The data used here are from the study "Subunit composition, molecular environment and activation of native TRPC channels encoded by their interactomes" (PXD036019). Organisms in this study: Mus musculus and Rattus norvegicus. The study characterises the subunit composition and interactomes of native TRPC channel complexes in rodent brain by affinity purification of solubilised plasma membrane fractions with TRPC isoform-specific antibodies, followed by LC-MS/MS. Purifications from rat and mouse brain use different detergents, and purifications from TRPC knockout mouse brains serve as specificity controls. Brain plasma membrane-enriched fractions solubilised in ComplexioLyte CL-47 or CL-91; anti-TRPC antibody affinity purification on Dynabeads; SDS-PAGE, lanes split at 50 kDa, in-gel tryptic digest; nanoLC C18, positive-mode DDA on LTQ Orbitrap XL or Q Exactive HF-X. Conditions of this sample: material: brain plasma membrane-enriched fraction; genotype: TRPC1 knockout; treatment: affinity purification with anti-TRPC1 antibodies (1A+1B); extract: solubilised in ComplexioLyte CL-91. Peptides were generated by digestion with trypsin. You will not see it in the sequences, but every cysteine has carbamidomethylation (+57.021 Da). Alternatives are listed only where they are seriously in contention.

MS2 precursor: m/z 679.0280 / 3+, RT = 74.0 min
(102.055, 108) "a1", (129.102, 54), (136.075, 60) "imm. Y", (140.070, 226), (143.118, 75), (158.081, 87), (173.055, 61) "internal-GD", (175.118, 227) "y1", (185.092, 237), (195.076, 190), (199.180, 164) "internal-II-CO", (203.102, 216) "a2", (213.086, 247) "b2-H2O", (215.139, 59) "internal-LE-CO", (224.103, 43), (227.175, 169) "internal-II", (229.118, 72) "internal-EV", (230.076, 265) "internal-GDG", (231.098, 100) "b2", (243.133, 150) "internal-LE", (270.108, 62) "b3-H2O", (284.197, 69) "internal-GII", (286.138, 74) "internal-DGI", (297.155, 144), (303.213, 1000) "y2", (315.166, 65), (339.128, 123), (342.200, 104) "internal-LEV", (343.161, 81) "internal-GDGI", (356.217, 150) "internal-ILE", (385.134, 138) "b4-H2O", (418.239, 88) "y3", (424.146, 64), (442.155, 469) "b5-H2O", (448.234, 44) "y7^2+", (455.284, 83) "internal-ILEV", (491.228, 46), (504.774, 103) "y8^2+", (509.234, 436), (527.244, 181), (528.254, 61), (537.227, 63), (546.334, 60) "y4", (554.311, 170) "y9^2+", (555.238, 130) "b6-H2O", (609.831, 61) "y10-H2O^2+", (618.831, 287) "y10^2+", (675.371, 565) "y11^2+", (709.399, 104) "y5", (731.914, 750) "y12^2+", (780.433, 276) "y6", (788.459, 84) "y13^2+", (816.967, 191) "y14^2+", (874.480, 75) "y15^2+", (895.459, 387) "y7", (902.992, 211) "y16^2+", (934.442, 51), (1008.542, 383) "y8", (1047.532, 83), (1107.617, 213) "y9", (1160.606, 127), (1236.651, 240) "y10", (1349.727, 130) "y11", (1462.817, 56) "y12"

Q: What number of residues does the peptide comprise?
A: 18 residues.

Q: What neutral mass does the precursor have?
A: Neutral mass: 2034.062 Da; formula: (m/z − 1.00728) × 3.

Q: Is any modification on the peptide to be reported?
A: None to report.

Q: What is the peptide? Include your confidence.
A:
#1 ETGDGIILEVLDAYKDKR (prob. 0.99)

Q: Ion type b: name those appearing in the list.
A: b2.

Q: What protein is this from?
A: Protein piccolo (Pclo, Q9QYX7, Mus musculus), residues 2240 to 2257 (shared; other genes: 1).

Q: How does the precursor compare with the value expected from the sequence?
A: The error is -0.6 ppm relative to the theoretical m/z of 679.0284.

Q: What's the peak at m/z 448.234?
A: mz=448.234; ion=y7^2+; description=the last 7 residues (DAYKDKR), charge 2+